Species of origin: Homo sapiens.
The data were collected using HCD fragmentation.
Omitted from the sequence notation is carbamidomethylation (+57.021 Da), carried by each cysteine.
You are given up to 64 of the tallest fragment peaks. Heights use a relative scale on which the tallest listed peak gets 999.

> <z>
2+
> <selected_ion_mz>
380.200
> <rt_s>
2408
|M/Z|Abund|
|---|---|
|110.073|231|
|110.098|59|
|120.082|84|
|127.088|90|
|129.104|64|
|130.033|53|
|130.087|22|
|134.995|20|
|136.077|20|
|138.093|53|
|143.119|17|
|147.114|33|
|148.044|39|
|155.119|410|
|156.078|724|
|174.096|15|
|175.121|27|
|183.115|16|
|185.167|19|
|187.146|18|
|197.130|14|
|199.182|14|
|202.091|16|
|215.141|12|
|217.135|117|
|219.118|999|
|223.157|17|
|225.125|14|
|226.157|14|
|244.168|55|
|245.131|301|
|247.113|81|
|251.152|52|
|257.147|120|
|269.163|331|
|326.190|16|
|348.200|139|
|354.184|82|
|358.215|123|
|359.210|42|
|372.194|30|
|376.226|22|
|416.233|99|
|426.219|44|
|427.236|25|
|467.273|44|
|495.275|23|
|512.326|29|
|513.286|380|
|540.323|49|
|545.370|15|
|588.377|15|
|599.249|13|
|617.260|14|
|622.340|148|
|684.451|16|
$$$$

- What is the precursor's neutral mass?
  From (m/z − 1.00728) × 2 we get 758.385 Da.

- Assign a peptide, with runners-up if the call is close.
  M[Oxidation]VPFLH - high, 90%

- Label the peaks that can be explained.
  156.078 [y1], 269.163 [y2], 416.233 [y3], 513.286 [y4], 257.147 [y4(2+)], 247.113 [b2], 251.152 [y2-H2O], 495.275 [y4-H2O], 183.115 [b2-CH4SO], 427.236 [b4-CH4SO], 540.323 [b5-CH4SO], 219.118 [a2], 348.200 [precursor-CH4SO(2+)], 197.130 [int(VP)], 217.135 [int(PF-CO)], 245.131 [int(PF)], 358.215 [int(PFL)], 110.073 [H immonium], 120.082 [F immonium]

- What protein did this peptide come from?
  NBAS subunit of NRZ tethering complex (NBAS, A2RRP1), residues 935 to 940; it is shared, with other genes numbering 1.

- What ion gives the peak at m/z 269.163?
  m/z 269.163 = y2; the last 2 residues (LH), charge 1+.

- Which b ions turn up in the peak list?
  b2.

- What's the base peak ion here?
  The ion observed at m/z 219.118 is a2. It represents the first 2 residues (MV), charge 1+, minus CO.